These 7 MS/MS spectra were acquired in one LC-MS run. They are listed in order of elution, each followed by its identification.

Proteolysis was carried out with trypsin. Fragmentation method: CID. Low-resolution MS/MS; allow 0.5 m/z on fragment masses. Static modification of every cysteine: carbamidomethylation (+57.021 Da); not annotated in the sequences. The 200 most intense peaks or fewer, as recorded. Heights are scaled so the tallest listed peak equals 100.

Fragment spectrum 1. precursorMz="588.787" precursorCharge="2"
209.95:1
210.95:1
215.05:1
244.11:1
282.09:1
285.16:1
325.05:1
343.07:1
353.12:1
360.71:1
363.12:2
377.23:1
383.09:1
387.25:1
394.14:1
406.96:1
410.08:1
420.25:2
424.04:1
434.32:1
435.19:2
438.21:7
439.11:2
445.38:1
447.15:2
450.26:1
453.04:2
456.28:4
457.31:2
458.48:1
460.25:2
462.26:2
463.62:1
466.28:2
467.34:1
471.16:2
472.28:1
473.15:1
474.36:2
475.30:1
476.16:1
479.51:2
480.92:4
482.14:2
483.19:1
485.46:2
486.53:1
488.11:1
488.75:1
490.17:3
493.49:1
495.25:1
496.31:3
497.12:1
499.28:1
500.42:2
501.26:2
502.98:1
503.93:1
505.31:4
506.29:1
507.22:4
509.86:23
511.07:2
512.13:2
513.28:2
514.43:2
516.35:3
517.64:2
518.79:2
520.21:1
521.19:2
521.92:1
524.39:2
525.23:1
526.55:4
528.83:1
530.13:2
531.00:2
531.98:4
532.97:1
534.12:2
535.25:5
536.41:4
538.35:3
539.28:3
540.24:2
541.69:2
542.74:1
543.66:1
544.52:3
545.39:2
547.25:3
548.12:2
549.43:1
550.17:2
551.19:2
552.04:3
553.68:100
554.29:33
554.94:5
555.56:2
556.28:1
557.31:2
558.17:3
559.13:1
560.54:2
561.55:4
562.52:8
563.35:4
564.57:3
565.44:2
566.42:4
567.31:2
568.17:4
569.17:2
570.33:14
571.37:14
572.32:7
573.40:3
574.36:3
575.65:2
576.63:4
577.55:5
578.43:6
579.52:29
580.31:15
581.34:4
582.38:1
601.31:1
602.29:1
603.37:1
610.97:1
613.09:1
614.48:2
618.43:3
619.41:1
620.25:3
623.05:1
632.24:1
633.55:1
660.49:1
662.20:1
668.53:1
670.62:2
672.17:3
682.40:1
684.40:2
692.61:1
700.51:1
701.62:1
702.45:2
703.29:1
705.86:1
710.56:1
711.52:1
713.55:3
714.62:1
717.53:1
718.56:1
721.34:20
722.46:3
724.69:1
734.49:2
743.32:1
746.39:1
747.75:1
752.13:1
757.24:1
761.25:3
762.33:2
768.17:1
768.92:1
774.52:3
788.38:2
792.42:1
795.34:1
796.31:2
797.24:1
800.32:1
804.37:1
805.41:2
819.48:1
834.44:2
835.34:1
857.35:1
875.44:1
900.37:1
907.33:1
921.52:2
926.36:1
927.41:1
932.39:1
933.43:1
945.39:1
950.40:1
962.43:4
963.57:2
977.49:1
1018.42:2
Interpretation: TGPSITDAAMGR (99%)
Molecular formula: C47H81N15O18S | Monoisotopic mass: 1175.5605 Da | Precursor neutral mass: 1175.559 Da
Identified fragments:
m/z 579.52: precursor-18^2
m/z 509.86: y10^2
m/z 721.34: y7
m/z 438.21: b5-18
m/z 505.31: y5
m/z 456.28: b5
m/z 620.25: y6
m/z 722.46: y7 13C
m/z 834.44: y8
m/z 557.31: b6
m/z 439.11: b5-18 13C
m/z 835.34: y8 13C
m/z 506.29: y5 13C

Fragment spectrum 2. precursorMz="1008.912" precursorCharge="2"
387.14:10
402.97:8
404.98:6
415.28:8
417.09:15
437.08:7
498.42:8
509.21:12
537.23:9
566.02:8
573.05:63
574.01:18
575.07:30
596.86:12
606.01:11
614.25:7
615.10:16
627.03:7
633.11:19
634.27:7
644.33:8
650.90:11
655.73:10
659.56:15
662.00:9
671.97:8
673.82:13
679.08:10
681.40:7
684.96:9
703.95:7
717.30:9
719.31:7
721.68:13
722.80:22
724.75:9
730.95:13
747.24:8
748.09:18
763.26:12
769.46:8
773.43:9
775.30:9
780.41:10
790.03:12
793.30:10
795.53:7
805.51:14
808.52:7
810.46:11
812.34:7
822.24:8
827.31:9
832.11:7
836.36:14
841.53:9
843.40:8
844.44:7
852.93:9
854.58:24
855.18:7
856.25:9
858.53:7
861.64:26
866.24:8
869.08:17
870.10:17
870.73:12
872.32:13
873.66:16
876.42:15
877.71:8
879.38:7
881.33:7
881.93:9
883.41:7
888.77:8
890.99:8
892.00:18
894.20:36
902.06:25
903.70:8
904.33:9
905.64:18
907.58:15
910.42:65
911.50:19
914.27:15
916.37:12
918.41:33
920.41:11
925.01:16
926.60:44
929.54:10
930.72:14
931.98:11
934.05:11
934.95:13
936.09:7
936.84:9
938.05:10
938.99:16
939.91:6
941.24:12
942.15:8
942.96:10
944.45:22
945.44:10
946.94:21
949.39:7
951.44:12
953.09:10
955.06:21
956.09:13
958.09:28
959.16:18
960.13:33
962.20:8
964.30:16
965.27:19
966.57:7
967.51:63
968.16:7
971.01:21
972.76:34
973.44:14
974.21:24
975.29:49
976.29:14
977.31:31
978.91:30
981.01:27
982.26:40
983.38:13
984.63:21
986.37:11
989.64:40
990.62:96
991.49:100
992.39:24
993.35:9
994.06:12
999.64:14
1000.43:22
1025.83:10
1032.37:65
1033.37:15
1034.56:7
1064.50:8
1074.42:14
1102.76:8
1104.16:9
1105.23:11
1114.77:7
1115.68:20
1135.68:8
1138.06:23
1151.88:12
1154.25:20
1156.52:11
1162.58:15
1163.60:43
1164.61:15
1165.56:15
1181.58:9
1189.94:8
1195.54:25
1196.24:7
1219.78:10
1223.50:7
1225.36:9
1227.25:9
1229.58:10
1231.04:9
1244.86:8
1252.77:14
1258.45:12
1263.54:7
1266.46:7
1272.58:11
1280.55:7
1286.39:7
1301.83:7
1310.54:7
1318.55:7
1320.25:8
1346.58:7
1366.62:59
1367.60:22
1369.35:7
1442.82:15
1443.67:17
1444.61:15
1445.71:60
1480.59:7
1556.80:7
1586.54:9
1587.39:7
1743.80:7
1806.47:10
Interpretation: GGDGSGGYGGGYGGGGSGGWGGQR (90%)
Molecular formula: C82H113N29O32 | Monoisotopic mass: 2015.8106 Da | Precursor neutral mass: 2015.809 Da
Identified fragments:
m/z 1032.37: y12
m/z 1366.62: y16
m/z 975.29: y11
m/z 894.20: y21^2
m/z 918.41: y10
m/z 1195.54: y13
m/z 1367.60: y16 13C
m/z 417.09: y4
m/z 1033.37: y12 13C
m/z 976.29: y11 13C
m/z 1156.52: b15
m/z 717.30: y7
m/z 1586.54: y18
m/z 747.24: b10-18
m/z 822.24: b11
m/z 843.40: y9-18
m/z 1587.39: y18 13C
m/z 627.03: y14^2

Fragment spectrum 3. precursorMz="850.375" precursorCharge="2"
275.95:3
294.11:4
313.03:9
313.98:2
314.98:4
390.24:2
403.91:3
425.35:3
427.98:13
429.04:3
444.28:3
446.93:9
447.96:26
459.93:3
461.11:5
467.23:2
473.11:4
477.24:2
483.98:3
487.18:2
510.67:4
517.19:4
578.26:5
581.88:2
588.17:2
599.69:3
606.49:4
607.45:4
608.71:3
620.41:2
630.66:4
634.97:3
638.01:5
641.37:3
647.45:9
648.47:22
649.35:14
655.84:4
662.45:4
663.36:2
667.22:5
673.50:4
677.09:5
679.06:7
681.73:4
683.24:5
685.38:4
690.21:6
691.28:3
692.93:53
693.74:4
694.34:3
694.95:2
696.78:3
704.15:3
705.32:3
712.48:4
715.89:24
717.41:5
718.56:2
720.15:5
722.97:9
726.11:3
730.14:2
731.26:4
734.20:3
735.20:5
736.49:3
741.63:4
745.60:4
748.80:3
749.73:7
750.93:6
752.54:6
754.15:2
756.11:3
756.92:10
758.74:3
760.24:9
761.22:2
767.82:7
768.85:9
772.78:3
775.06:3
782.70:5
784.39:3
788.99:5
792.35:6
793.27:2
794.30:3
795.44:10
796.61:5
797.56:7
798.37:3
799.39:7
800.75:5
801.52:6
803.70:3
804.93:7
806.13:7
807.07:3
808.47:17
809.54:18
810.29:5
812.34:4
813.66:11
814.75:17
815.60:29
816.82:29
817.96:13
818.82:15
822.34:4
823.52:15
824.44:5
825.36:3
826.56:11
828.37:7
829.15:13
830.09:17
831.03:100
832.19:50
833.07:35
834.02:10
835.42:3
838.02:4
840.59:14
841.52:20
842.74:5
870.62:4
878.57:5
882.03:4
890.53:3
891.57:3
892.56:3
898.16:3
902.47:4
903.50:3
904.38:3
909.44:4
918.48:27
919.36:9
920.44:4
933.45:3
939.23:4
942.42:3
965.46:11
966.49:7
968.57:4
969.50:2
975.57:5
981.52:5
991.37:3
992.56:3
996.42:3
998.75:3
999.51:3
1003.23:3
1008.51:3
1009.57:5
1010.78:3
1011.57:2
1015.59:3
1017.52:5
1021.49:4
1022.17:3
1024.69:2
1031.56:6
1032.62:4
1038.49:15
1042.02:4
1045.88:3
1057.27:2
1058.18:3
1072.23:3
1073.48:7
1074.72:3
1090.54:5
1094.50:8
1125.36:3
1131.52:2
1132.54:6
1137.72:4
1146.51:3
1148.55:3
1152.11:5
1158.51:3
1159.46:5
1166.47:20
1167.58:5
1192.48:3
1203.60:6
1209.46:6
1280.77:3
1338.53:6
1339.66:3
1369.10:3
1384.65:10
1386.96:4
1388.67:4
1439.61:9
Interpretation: FLTEDEFQDDAVDR (90%)
Molecular formula: C73H106N18O29 | Monoisotopic mass: 1698.7373 Da | Precursor neutral mass: 1698.735 Da
Identified fragments:
m/z 841.52: precursor-18^2
m/z 965.46: y8
m/z 1439.61: y12
m/z 1094.50: y9
m/z 966.49: y8 13C
m/z 690.21: y6
m/z 1209.46: y10
m/z 1338.53: y11
m/z 691.28: y6 13C
m/z 1339.66: y11 13C

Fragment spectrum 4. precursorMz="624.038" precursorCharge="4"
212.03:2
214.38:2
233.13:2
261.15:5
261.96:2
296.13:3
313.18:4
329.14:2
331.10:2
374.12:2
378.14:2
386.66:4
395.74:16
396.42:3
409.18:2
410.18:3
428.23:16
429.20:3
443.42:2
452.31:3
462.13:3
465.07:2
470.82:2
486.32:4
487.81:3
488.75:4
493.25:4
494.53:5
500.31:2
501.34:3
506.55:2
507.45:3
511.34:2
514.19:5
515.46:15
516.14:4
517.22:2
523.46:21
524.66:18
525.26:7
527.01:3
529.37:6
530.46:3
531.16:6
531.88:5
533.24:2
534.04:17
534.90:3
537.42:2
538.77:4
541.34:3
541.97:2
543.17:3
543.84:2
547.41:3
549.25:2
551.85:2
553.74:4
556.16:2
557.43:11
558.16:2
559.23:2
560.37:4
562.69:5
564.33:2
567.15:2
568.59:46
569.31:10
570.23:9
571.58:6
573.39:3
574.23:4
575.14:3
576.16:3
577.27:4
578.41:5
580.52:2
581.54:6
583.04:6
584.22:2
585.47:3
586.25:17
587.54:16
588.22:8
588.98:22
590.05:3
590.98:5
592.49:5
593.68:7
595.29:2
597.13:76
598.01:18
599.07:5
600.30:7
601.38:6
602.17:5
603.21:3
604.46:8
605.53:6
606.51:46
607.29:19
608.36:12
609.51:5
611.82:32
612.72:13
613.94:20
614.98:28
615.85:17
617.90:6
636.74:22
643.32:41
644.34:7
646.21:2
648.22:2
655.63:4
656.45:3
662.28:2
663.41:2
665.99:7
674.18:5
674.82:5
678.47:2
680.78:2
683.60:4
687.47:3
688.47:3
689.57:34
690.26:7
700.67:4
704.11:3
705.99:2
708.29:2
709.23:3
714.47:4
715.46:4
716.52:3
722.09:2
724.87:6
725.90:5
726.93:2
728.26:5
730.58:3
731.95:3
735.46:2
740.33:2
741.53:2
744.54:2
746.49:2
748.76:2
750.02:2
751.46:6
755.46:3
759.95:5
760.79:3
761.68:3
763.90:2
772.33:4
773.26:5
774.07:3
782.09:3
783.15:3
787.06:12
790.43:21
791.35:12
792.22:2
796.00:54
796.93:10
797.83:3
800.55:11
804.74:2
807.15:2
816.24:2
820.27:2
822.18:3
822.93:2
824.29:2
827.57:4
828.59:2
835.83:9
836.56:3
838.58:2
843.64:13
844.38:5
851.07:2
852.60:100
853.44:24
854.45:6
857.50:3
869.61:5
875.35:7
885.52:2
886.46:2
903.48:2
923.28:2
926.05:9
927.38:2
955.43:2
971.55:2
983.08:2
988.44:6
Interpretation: LNEHHMFDFTCSALFGGTPPSK (90%)
Molecular formula: C111H161N29O33S2 | Monoisotopic mass: 2492.1253 Da | Precursor neutral mass: 2492.123 Da
Identified fragments:
m/z 852.60: b14^2
m/z 796.00: b13^2
m/z 568.59: b14^3
m/z 643.32: y7
m/z 689.57: b18^3
m/z 636.74: b10^2 or b16^3
m/z 790.43: y8
m/z 586.25: y6
m/z 395.74: y8^2
m/z 428.23: y4
m/z 791.35: y8 13C
m/z 569.31: y6-17
m/z 926.05: b15^2
m/z 644.34: y7 13C
m/z 429.20: y4 13C
m/z 903.48: y9

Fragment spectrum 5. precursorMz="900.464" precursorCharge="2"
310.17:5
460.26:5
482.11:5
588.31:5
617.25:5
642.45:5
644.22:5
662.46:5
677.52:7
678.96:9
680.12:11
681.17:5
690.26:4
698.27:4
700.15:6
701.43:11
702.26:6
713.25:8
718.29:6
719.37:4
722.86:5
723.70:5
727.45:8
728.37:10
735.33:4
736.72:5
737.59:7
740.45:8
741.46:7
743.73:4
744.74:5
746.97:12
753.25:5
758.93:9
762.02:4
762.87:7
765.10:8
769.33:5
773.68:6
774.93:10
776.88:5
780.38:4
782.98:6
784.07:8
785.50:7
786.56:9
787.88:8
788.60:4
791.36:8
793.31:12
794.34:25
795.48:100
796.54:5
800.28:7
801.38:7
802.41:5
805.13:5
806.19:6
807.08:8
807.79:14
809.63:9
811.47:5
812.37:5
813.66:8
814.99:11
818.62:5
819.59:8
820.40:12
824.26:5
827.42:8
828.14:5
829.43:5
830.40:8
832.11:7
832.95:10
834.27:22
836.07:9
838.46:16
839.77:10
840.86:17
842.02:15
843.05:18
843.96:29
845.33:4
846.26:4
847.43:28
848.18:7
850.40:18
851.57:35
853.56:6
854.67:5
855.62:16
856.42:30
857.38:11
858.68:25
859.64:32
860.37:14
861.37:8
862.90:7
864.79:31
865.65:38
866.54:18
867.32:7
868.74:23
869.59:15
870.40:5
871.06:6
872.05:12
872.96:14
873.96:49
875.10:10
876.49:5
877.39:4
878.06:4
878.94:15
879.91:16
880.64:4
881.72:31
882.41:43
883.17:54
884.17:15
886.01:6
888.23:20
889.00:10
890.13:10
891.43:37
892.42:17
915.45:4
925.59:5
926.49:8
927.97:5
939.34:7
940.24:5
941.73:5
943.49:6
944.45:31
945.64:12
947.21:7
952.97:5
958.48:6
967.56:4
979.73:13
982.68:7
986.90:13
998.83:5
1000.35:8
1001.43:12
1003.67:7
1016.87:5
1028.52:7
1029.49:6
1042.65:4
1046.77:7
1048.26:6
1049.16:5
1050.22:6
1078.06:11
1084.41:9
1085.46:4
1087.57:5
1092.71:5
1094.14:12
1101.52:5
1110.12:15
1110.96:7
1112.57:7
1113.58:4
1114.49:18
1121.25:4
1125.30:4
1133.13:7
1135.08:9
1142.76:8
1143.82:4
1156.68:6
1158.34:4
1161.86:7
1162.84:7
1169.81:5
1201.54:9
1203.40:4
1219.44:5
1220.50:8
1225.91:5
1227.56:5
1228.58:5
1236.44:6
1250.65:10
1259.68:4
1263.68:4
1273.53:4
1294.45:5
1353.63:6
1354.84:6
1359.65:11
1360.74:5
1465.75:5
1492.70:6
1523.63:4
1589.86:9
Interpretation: ITLIGTSGISGSYVEM(+15.99)R (99%)
Molecular formula: C77H130N20O27S | Monoisotopic mass: 1798.9135 Da | Precursor neutral mass: 1798.913 Da
Identified fragments:
m/z 891.43: precursor-18^2
m/z 944.45: y8
m/z 856.42: b9
m/z 843.96: y16^2
m/z 1114.49: y10
m/z 838.46: b9-18
m/z 945.64: y8 13C
m/z 1359.65: y13
m/z 1250.65: b13
m/z 1201.54: y11
m/z 713.25: y5
m/z 1000.35: b11
m/z 800.28: y6
m/z 943.49: b10
m/z 310.17: b3-18
m/z 1087.57: b12
m/z 925.59: b10-18
m/z 1360.74: y13 13C

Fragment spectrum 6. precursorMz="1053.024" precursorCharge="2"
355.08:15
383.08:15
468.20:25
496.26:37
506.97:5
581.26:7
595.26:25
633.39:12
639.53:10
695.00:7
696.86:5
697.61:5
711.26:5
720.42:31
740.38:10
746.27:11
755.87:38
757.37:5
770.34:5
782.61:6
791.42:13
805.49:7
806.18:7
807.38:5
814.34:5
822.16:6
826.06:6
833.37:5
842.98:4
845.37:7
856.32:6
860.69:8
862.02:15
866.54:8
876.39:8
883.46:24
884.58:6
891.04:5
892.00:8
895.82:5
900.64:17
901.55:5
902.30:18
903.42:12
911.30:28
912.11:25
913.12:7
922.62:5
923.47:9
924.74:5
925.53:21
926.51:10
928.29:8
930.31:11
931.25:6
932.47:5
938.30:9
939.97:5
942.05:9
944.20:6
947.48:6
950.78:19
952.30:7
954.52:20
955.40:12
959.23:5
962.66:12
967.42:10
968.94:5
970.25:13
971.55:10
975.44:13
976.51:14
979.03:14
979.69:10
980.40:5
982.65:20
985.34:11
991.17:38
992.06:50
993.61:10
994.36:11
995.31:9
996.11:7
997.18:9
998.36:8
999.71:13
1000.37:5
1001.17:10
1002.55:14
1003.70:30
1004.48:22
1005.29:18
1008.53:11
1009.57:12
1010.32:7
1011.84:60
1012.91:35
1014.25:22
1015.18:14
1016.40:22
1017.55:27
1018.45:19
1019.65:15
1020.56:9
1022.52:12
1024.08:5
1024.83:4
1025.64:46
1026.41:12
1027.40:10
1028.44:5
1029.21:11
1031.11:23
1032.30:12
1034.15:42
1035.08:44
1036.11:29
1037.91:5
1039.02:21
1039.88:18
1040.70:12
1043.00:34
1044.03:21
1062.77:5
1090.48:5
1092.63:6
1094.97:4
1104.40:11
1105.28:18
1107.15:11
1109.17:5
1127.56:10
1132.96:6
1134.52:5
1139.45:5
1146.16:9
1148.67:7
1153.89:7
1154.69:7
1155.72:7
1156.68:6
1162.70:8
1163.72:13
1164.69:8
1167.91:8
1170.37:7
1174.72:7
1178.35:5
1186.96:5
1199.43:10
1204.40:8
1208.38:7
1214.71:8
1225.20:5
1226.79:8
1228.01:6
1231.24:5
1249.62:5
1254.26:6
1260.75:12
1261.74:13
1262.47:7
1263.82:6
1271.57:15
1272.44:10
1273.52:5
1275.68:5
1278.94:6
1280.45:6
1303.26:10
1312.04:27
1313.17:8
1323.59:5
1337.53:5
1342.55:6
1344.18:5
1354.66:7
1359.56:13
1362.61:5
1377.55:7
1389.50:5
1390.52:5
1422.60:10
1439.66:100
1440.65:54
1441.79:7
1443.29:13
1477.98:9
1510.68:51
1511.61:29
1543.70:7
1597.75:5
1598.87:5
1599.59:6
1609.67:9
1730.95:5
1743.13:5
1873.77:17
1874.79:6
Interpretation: (-17.03)-QGDVIVAPAGSIMHLANTDGR (99%)
Molecular formula: C89H145N27O30S | Monoisotopic mass: 2104.0371 Da | Precursor neutral mass: 2104.033 Da
Identified fragments:
m/z 1439.66: y14
m/z 1440.65: y14 13C
m/z 1510.68: y15
m/z 755.87: y15^2
m/z 496.26: b5
m/z 720.42: y14^2
m/z 1511.61: y15 13C
m/z 595.26: b6
m/z 468.20: a5
m/z 883.46: y8
m/z 1271.57: y12
m/z 355.08: a4
m/z 862.02: y17^2
m/z 383.08: b4
m/z 1359.56: b14
m/z 633.39: y6
m/z 746.27: y7 or b8-17
m/z 1422.60: y14-17
m/z 1272.44: y12 13C
m/z 1127.56: y10
m/z 1609.67: y16
m/z 1543.70: b16
m/z 884.58: y8 13C
m/z 968.94: y19^2

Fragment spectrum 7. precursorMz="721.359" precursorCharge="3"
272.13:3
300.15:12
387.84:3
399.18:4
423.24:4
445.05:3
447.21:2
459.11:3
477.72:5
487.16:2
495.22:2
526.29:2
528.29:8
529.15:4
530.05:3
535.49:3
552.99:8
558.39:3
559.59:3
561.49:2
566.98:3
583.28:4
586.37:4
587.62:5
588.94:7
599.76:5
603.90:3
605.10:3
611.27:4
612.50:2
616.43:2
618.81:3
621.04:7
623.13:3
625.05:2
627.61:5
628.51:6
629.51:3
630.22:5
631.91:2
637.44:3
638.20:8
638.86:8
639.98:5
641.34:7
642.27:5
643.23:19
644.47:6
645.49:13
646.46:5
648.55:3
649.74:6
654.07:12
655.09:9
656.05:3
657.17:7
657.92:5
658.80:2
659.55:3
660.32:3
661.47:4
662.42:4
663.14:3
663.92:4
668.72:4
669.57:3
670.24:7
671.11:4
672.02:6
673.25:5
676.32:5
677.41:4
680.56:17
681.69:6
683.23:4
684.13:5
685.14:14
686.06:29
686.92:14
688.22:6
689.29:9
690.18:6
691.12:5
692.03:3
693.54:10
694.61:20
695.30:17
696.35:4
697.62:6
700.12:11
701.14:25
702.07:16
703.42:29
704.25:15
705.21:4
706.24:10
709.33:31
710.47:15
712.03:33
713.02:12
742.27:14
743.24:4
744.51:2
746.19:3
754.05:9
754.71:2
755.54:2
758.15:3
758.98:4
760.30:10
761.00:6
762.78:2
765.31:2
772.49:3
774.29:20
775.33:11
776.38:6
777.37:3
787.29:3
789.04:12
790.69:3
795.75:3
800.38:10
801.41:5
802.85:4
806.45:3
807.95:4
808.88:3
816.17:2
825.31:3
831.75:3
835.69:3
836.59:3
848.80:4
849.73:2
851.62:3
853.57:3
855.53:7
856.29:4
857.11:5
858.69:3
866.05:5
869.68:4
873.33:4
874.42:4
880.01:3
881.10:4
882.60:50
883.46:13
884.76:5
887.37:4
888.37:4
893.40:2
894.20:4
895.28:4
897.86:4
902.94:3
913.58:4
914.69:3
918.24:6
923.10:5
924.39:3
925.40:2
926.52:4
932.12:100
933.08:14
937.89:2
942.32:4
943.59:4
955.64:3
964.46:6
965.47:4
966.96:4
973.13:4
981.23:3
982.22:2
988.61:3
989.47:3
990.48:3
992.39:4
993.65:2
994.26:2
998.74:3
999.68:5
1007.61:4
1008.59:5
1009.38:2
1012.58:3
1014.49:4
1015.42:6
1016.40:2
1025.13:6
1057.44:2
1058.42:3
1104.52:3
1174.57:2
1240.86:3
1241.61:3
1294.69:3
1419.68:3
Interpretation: IWVPPHDVTETLMGYFEK (99%)
Molecular formula: C102H148N22O28S | Monoisotopic mass: 2161.0554 Da | Precursor neutral mass: 2161.055 Da
Identified fragments:
m/z 932.12: y16^2
m/z 882.60: y15^2
m/z 686.06: b12-18^2
m/z 774.29: y6
m/z 643.23: y5
m/z 695.30: b12^2
m/z 300.15: b2
m/z 789.04: b14^2
m/z 775.33: y6 13C
m/z 760.30: b13^2
m/z 399.18: b3
m/z 887.37: y7
m/z 1174.57: b10